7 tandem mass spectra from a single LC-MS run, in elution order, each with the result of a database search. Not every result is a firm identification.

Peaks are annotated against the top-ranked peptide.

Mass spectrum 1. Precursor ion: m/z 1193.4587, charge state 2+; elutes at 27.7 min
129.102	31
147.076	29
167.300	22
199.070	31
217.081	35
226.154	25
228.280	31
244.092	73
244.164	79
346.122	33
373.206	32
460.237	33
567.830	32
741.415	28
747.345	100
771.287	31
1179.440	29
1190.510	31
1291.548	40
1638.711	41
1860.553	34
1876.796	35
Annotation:
y2: 244.164
y3: 373.206
y4: 460.237
y7: 747.345
y11: 1190.510
y12: 1291.548
b2: 244.092
y1-H2O: 129.102
y2-H2O: 226.154
int. ES-H2O: 199.070
int. ES: 217.081
int. ESE: 346.122
Peptide: NESEEC[+57.0215]TEDTDQAEGTESEPK at M+1 90%

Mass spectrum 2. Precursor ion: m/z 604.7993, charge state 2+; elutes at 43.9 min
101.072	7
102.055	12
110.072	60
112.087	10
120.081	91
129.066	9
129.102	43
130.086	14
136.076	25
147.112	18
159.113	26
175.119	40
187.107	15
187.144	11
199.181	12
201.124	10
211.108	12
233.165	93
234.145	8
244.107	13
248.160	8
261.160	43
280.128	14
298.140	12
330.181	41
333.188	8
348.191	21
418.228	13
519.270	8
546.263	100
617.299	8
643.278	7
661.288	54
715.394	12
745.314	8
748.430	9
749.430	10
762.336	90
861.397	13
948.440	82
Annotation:
y1: 175.119
y5: 546.263
y6: 661.288
y7: 762.336
y8: 861.397
y9: 948.440
b2: 261.160
b3: 348.191
y6-H2O: 643.278
y7-NH3: 745.314
b3-H2O: 330.181
a2: 233.165
int. SV-CO: 159.113
int. SV: 187.107
int. VT: 201.124
Q immonium: 101.072
E immonium: 102.055
R-NH3 immonium: 112.087
F immonium: 120.081
Peptide: IFSVTN[+0.9840]GGQER 99%

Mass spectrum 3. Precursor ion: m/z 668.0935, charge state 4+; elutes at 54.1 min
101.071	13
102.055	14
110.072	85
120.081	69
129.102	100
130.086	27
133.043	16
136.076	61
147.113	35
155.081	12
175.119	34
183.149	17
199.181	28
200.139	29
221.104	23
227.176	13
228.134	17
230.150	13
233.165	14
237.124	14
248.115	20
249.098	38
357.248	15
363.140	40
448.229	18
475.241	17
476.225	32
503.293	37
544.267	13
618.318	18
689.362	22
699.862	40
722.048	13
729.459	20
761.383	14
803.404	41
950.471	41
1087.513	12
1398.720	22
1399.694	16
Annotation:
y1: 175.119
y4: 503.293
y5: 618.318
y6: 689.362
y7: 803.404
y8: 950.471
y9: 1087.513
y9^2+: 544.267
y12: 1398.720
y12^2+: 699.862
b2-H2O: 248.115
b2-NH3: 249.098
b3-NH3: 363.140
b4-H2O: 475.241
b4-NH3: 476.225
a1: 101.071
int. IL-CO: 199.181
int. NI-CO: 200.139
int. IL: 227.176
int. NI: 228.134
int. TK: 230.150
H immonium: 110.072
F immonium: 120.081
Y immonium: 136.076
Peptide: QHNILTYGNTKPLTHFNADLSQR at M+1 60%; QHNILTYGN[+0.9840]TKPLTHFNADLSQR 25%
Either deamidation, or the instrument picked a heavier isotope.

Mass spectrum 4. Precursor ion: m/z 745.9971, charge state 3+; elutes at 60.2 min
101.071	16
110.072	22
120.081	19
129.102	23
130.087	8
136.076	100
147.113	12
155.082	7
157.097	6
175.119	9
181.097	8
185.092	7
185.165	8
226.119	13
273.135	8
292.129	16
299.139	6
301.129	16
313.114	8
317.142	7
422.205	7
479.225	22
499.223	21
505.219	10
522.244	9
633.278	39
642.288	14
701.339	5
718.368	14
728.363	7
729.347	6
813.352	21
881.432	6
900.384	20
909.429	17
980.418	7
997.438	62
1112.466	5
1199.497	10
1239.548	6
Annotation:
y1: 147.113
y3: 422.205
y4: 479.225
y5: 642.288
y7: 813.352
y8: 900.384
y9: 997.438
y9^2+: 499.223
y10: 1112.466
y11: 1199.497
b2: 301.129
b4: 505.219
b5: 633.278
b5^2+: 317.142
b7: 909.429
b10: 1239.548
y1-H2O: 129.102
y1-NH3: 130.087
y9-NH3: 980.418
a2: 273.135
a7: 881.432
int. PS-CO: 157.097
int. PS: 185.092
int. YQ: 292.129
Q immonium: 101.071
H immonium: 110.072
F immonium: 120.081
Y immonium: 136.076
Peptide: HYGFQLYQSDPSGNYGGW[+31.9898]K 90%

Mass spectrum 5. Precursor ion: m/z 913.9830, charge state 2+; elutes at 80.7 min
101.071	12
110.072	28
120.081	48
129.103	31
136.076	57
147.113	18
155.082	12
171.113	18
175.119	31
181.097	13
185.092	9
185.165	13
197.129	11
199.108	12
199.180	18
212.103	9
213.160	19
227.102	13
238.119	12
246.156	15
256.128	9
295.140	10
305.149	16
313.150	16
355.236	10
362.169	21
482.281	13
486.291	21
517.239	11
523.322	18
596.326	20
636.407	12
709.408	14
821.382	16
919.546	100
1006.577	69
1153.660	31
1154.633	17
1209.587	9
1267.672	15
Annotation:
y1: 175.119
y2: 246.156
y4: 482.281
y5: 596.326
y6: 709.408
y8: 919.546
y9: 1006.577
b2: 305.149
b3: 362.169
b7: 821.382
int. GP: 155.082
int. VA: 171.113
int. PT-H2O: 181.097
int. SP: 185.092
int. PT: 199.108
int. GPT-H2O: 238.119
int. GPT: 256.128
int. PTN-H2O: 295.140
int. PTN: 313.150
H immonium: 110.072
F immonium: 120.081
Y immonium: 136.076
Peptide: [+27.9949]-LYGPTNFSPIINHVAR 85%

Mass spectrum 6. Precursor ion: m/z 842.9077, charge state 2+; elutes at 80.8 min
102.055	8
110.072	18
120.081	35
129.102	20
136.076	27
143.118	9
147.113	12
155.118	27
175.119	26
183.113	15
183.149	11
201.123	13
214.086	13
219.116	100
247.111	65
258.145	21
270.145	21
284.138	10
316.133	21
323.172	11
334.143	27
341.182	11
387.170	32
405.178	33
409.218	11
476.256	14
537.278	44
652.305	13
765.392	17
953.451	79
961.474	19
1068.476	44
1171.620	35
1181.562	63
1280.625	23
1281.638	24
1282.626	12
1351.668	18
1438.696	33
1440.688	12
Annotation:
y1: 175.119
y3: 409.218
y4: 537.278
y5: 652.305
y6: 765.392
y8: 953.451
y9: 1068.476
y10: 1181.562
y11: 1280.625
y12: 1351.668
y13: 1438.696
b2: 247.111
b3: 334.143
b4: 405.178
b2-CH4SO: 183.113
b3-CH4SO: 270.145
b3-H2O: 316.133
b4-CH4SO: 341.182
b4-H2O: 387.170
a2: 219.116
int. VSA: 258.145
F immonium: 120.081
y11 iso1: 1281.638
Peptide: M[+15.9949]VSAVLN[+0.9840]GMLDQSFR 99%

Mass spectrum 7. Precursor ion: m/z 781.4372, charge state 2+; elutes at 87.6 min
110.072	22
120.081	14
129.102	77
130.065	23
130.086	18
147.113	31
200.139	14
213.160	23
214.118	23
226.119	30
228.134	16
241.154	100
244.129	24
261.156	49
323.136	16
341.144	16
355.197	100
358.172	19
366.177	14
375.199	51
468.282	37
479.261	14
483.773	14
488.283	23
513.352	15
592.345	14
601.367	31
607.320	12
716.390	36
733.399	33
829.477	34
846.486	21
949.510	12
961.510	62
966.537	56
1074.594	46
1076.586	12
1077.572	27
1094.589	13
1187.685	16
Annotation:
y1: 147.113
y2: 261.156
y3: 375.199
y4: 488.283
y5: 601.367
y6: 716.390
y7: 829.477
y8: 966.537
y8^2+: 483.773
y9: 1094.589
b2: 241.154
b3: 355.197
b4: 468.282
b6: 733.399
b7: 846.486
b8: 961.510
b9: 1074.594
b10: 1187.685
y1-H2O: 129.102
y1-NH3: 130.086
y2-NH3: 244.129
y3-NH3: 358.172
y8-NH3: 949.510
y9-H2O: 1076.586
y9-NH3: 1077.572
a2: 213.160
int. NL-CO: 200.139
int. VN: 214.118
int. NL: 228.134
int. HLD: 366.177
int. HLDL: 479.261
H immonium: 110.072
Peptide: [+27.9949]-LVNLQHLDLLNNK 90%

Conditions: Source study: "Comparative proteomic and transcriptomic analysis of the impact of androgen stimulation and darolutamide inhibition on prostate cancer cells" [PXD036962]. The sample under study is from Homo sapiens. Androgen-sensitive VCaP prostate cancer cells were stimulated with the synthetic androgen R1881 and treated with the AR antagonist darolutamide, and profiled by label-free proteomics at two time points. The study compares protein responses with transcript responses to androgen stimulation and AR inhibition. Recorded for this sample: strain: VCaP; material: prostate cancer cell line. Peptides were produced with trypsin as the protease. The spectra come from Q Exactive Plus, and fragmentation was by HCD.